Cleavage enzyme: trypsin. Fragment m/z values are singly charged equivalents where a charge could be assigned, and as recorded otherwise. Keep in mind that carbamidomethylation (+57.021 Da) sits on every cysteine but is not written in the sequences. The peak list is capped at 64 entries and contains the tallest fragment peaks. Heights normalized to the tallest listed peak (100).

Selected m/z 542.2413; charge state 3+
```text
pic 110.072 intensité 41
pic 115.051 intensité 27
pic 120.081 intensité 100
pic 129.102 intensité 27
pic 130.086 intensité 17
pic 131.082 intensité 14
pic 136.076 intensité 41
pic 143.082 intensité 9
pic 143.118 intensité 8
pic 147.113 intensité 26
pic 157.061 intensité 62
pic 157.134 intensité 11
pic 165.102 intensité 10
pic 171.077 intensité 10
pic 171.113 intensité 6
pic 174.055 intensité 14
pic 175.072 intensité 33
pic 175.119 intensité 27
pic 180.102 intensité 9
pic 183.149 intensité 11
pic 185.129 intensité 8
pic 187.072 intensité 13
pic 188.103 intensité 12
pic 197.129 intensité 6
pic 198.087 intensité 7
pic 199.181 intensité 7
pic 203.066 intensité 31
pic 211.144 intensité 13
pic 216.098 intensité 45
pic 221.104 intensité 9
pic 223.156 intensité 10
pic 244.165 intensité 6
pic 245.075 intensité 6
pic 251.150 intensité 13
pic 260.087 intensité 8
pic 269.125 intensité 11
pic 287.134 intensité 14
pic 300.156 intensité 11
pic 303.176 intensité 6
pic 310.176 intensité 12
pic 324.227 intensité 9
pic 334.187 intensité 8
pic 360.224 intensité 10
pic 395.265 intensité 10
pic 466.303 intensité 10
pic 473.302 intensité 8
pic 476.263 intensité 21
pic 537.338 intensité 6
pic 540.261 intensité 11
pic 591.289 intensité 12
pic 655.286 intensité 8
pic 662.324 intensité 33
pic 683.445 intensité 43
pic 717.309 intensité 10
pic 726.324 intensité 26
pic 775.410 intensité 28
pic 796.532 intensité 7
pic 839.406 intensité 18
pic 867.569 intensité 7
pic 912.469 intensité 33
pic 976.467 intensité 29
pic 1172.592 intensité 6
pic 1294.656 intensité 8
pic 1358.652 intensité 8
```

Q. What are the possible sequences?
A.
1. SDGELM[Oxidation]HLADFM[Oxidation]AR [0.99]

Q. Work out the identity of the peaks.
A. 110.07 imm(H) | 120.08 imm(F) | 175.07 a2 | 175.12 y1 | 203.07 b2 | 260.09 b3 | 300.16 internal-GEL | 476.26 y4-CH4SO | 540.26 y4 | 591.29 y5-CH4SO | 655.29 y5 | 662.32 y6-CH4SO | 726.32 y6 | 775.41 y7-CH4SO | 839.41 y7 | 912.47 y8-CH4SO | 976.47 y8 | 1172.59 y10-CH4SO | 1358.65 y12-CH4SO

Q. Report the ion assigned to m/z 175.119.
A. You are looking at y1 at m/z 175.119, which corresponds to the last residue (R), charge 1+.

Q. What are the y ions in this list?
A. y1, y4, y5, y6, y7 and y8.